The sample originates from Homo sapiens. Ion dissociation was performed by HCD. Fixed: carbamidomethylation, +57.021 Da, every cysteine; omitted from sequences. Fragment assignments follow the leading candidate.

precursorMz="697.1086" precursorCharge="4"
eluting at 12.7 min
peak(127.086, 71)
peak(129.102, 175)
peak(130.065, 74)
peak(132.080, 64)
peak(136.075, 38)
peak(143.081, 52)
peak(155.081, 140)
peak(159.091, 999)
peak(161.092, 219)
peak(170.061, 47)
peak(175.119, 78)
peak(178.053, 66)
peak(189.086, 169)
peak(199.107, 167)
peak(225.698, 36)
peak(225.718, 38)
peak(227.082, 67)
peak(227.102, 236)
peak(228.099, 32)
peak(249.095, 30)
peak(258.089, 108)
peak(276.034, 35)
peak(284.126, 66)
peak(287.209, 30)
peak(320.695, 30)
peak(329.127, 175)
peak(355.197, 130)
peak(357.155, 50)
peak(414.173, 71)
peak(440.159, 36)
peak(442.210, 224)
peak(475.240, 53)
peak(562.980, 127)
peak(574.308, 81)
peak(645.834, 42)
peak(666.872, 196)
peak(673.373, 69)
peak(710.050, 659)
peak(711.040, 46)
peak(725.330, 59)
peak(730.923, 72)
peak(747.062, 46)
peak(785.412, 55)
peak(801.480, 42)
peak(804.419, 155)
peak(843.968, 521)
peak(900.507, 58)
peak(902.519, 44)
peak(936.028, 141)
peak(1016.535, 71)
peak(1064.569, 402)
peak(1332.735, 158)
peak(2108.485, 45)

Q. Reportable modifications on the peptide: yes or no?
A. No modification to report.

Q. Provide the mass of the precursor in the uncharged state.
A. It is 2784.405 Da, since (m/z − 1.00728) × 4 gives that value.

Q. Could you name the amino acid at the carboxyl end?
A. The residue is arginine (R).

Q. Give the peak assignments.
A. 175.119 [y1 +R], 475.240 [y3 +HY], 574.308 [y4 +V], 673.373 [y5 +V], 902.519 [y7 +TK], 1332.735 [y11], 666.872 [y11^2+], 730.923 [y12^2+ +K], 843.968 [y14^2+ +PE], 562.980 [y14^3+], 900.507 [y15^2+ +L], 936.028 [y16^2+ +A], 1064.569 [y18^2+ +PC], 710.050 [y18^3+], 785.412 [y20^3+ +PE], 804.419 [y21^3+ +G], 189.086 [b2 +TS], 357.155 [b3-H2O], 414.173 [b4-H2O], 161.092 [a2], 127.086 [GP-CO internal], 155.081 [GP internal], 199.107 [PE-CO internal], 227.102 [PE internal], 258.089 [PC internal], 284.126 [GPE internal], 329.127 [PCA internal], 355.197 [PEK internal], 442.210 [PCAL internal], 136.075 [imm Y], 159.091 [imm W]

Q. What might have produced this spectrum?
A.
* TSWGPEPCALPEKPAVYTKVVHYR	confident, 99%

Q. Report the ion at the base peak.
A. It is imm W at m/z 159.091: the immonium ion of tryptophan.

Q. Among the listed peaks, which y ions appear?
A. y1, y3, y4, y5, y7, y11, y12, y14, y15, y16, y18, y20 and y21.

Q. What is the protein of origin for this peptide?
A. Kallikrein-2 (KLK2, P20151), residues 227 to 250.